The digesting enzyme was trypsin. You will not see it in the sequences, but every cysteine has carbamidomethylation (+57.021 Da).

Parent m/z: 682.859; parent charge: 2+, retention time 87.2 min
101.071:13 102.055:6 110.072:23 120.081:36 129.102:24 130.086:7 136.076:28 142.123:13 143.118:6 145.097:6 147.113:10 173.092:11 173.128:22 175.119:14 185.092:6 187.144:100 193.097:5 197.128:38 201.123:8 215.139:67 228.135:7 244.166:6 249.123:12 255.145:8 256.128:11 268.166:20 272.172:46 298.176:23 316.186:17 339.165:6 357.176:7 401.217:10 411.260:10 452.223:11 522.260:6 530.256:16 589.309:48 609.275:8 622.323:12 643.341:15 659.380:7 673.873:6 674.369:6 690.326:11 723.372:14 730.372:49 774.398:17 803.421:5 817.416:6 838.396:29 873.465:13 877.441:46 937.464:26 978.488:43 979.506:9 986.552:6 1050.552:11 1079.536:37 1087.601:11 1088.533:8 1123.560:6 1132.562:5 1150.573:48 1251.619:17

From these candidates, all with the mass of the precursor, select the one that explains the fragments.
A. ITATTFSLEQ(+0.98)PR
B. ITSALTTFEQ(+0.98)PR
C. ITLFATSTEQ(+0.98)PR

A fits best. b and y ions that find a matching peak: 12 for A, 7 for B and 7 for C.

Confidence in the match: 99%
Peak assignments: y1 175.119, y2 272.172, y3 401.217, y4 530.256, y5 643.341, y6 730.372, y7 877.441, y8 978.488, y9 1079.536, y10 1150.573, y11 1251.619, b2 215.139, y2-NH3 255.145, y6-NH3^2 357.176, y10-H2O 1132.562, b2-H2O 197.128, b3-H2O 268.166, a2 187.144, TA-CO internal 145.097, TA internal 173.092, SL-CO internal 173.128, SL internal 201.123, TF internal 249.123, immonium E 102.055, immonium F 120.081